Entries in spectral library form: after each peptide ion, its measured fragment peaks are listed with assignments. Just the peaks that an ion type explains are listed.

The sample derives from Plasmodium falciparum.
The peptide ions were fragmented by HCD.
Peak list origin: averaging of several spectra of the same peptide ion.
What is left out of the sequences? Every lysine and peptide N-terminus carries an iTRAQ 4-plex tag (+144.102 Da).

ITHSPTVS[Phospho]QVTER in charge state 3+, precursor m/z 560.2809
110.070 100 imm H
145.107 52 whole tag
175.118 69 y(1)
248.652 48 b(3)^2
283.162 34 b(4)-18^2
292.169 36 b(4)^2
382.213 70 b(6)-18^2
391.219 39 b(6)^2
405.208 41 y(3)
565.316 29 b(4)-18
583.332 46 b(4)
632.334 51 y(5)
701.355 57 y(6)-98
800.420 86 y(7)-98
901.468 37 y(8)-98
998.522 32 y(9)-98
Conf.: 98%

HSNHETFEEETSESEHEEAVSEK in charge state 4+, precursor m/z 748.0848
110.071 89 imm H
145.108 18 whole tag
199.071 7 int(SE-18)
213.087 15 int(ET-18)
217.082 10 int(SE)
221.128 19 int(TF-28)
231.097 14 int(ET)
241.081 15 int(EE-18)
249.098 7 int(HE-18)
249.123 18 int(TF)
259.092 21 int(EE)
267.108 22 int(HE)
277.118 17 int(FE)
282.167 7 b(1)
291.214 76 y(1)
302.141 7 b(4)-17^2
310.654 60 b(4)^2
375.175 91 b(5)^2
402.246 9 y(2)-18
416.694 77 b(6)-18^2
420.256 27 y(2)
425.699 69 b(6)^2
483.243 33 b(3)
490.228 9 b(7)-18^2
507.288 100 y(3)
536.772 26 y(8)^2
563.755 27 b(8)^2
592.307 20 a(4)
606.357 36 y(4)
620.301 42 b(4)
628.275 19 b(9)^2
677.394 48 y(5)
692.798 11 b(10)^2
752.847 14 y(12)^2
788.430 11 y(6)-18
803.372 13 y(13)^2
806.436 43 y(6)
832.380 11 b(6)-18
850.390 9 b(6)
867.893 9 y(14)^2
917.468 10 y(7)-18
923.403 6 y(15)-18^2
935.480 41 y(7)
1072.539 22 y(8)
1288.613 10 y(10)
Conf.: 99%

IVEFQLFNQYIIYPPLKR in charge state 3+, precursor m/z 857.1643
136.076 60 imm Y
145.108 30 whole tag
175.119 17 y(1)
183.149 8 int(PL-28)
199.180 9 int(II-28)
201.124 12 int(VE-28)
211.144 9 int(PL)
227.175 9 int(II)
229.118 8 int(VE)
230.199 11 a(1)
242.150 9 int(QL)
243.109 13 int(NQ)
258.194 18 b(1)
262.119 12 int(FN)
357.263 8 b(2)
377.757 23 y(5)^2
486.305 35 b(3)
633.373 24 b(4)
657.453 18 y(4)
737.482 13 y(5)-17
754.507 100 y(5)
761.432 63 b(5)
851.493 22 p-17^3
874.517 53 b(6)
917.571 46 y(6)
1021.587 12 b(7)
1030.656 38 y(7)
1143.740 19 y(8)
1263.686 8 b(9)
1306.799 10 y(9)
Conf.: 99%

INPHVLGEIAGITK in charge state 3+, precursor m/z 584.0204
110.071 4 imm H
145.109 15 whole tag
171.113 4 int(LG)
187.071 3 int(GE)
207.124 12 int(PH-28)
230.198 3 a(1)
235.119 8 int(PH)
258.193 5 b(1)
291.215 58 y(1)
300.155 6 int(LGE)
303.678 27 b(4)^2
353.212 28 b(5)^2
372.236 21 b(2)
392.263 78 y(2)
409.754 17 b(6)^2
438.264 20 b(7)^2
469.290 14 b(3)
502.786 72 b(8)^2
505.347 18 y(3)
559.328 12 b(9)^2
562.368 99 y(4)
578.353 27 a(4)
594.846 7 b(10)^2
606.348 82 b(4)
615.394 4 y(5)-18
623.355 5 b(11)^2
633.405 100 y(5)
677.422 7 a(5)
705.417 22 b(5)
746.490 13 y(6)
818.501 6 b(6)
875.529 7 b(7)
932.554 15 y(8)
1004.567 7 b(8)
1045.635 5 y(9)
Conf.: 99%

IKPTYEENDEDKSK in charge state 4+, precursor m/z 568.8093
136.076 22 imm Y
145.107 30 whole tag
265.701 31 b(2)^2
291.216 48 y(1)
325.728 100 y(3)^2
355.746 14 b(4)-18^2
364.750 25 b(4)^2
378.249 52 y(2)
383.242 29 y(4)^2
438.755 15 y(5)-18^2
446.282 18 b(5)^2
447.763 75 y(5)^2
505.276 14 y(6)^2
510.804 43 b(6)^2
530.393 17 b(2)
562.296 39 y(7)^2
564.310 55 p-18^4
564.556 41 p-17^4
575.326 25 b(7)^2
617.817 14 y(8)-18^2
626.820 25 y(8)^2
632.347 16 b(8)^2
672.349 42 y(13)^3
682.335 20 y(9)-18^2
689.862 23 b(9)^2
691.342 33 y(9)^2
772.870 24 y(10)^2
823.398 14 y(11)^2
871.925 36 y(12)^2
Conf.: 99%